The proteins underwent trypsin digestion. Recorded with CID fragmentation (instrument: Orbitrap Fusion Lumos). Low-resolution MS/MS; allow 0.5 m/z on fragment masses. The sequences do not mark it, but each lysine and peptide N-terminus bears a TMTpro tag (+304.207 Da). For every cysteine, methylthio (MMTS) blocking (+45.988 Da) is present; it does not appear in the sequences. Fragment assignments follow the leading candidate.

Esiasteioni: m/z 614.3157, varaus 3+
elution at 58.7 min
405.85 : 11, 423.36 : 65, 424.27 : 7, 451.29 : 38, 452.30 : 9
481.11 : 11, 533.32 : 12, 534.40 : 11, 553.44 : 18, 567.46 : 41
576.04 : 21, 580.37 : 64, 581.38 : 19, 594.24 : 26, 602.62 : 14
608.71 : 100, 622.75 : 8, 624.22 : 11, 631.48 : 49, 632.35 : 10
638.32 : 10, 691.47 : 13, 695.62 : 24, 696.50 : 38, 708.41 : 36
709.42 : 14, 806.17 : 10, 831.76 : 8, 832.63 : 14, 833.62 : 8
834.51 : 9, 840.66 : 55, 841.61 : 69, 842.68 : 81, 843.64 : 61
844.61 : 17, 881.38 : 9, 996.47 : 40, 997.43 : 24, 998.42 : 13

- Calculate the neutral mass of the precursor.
  1839.925 Da, obtained as 3 × (m/z − 1.00728).

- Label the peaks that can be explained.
  - y1 +K, 451.29
- y2 +E, 580.37
- y3 +Q, 708.41
- y4^2 +H, 423.36
- y5^2 +D, 481.11
- y7^2 +GW, 602.62
- b3 +CAL, 638.32
- b5 +GW, 881.38
- b6 +D, 996.47
- b7^2 +H, 567.46
- b8^2 +Q, 631.48
- y3-NH3, 691.47
- p-H2O^3, 608.71
- y1 13C, 452.30
- y2 13C, 581.38
- y3 13C, 709.42
- b6 13C, 997.43

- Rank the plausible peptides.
  CALGWDHQEK (prob. 99%)

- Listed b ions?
  b3, b5, b6, b7 and b8.

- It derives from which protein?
  Src substrate cortactin (CTTN, Q14247), residues 246 to 255.